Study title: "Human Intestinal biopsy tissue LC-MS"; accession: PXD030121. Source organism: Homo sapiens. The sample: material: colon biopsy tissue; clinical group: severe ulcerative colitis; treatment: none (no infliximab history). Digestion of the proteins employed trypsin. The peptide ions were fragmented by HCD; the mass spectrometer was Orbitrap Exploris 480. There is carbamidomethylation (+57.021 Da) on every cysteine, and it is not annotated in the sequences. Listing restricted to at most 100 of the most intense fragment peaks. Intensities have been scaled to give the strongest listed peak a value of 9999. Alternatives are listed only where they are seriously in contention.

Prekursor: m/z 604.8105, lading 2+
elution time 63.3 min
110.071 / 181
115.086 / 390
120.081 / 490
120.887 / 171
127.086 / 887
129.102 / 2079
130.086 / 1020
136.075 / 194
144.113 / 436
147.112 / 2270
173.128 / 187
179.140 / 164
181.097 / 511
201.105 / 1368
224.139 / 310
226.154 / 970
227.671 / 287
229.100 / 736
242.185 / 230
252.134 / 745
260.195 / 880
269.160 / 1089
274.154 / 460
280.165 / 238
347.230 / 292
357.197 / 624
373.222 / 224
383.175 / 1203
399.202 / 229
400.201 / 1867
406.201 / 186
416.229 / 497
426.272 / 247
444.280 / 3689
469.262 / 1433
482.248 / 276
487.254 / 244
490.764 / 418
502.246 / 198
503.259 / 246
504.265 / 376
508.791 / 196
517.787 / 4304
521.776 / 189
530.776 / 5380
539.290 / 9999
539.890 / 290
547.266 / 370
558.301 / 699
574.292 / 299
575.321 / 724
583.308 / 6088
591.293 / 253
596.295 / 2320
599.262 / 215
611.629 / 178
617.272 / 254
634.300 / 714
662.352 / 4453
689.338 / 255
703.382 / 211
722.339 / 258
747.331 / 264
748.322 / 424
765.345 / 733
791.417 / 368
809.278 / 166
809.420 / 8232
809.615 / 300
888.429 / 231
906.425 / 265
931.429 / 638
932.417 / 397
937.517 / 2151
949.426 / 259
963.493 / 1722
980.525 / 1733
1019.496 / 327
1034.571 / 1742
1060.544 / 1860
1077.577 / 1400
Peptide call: MPK[Carbamyl]FSMPSLK
P(correct): 90%
Modified residues: carbamylation on K3
Molecular formula: C54H89N13O14S2
Monoisotopic mass: 1207.6093 Da
Error: -2.4 ppm
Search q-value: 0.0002
Protein: Neuroblast differentiation-associated protein AHNAK (AHNAK, Q09666)
Taxon: Homo sapiens
Order not shown by the fragments: none
Fragment assignments: {"147.112": "y1", "260.195": "y2", "347.230": "y3", "444.280": "y4", "575.321": "y5", "662.352": "y6", "809.420": "y7", "980.525": "y8", "490.764": "y8^2", "1077.577": "y9", "539.290": "y9^2", "229.100": "b2", "400.201": "b3", "547.266": "b4", "634.300": "b5", "765.345": "b6", "383.175": "b6^2", "949.426": "b8", "129.102": "y1-H2O", "130.086": "y1-NH3", "242.185": "y2-H2O", "426.272": "y4-H2O", "791.417": "y7-H2O", "963.493": "y8-NH3", "482.248": "y8-NH3^2", "1060.544": "y9-NH3", "530.776": "y9-NH3^2", "617.272": "b5-NH3", "747.331": "b6-H2O", "201.105": "a2", "596.295": "p-NH3^2", "269.160": "internal-PK[Carbamyl]", "416.229": "internal-PK[Carbamyl]F", "503.259": "internal-PK[Carbamyl]FS", "120.081": "F immonium"}